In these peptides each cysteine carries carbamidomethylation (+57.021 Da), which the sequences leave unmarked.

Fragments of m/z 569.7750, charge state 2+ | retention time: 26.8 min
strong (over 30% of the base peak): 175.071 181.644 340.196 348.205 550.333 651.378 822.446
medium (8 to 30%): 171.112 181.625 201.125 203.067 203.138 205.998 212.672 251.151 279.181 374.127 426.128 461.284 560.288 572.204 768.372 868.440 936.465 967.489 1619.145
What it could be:
* DSNGNTPLHIA | 0.99
Formula: C47H75N15O18 | Mass error: -5.3 ppm | Share of listed intensity explained: 53% | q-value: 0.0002 | Taxon: Saccharomyces cerevisiae
Assignments: 203.138 [y2+], 340.196 [y3+], 550.333 [y5+], 651.378 [y6+], 822.446 [y8+], 203.067 [b2+], 374.127 [b4+], 175.071 [a2+], 251.151 [internal LH], 461.284 [internal PLHI]

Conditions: The sample was prepared from Saccharomyces cerevisiae. Protein cleavage by trypsin. These are HCD spectra acquired on Orbitrap Eclipse.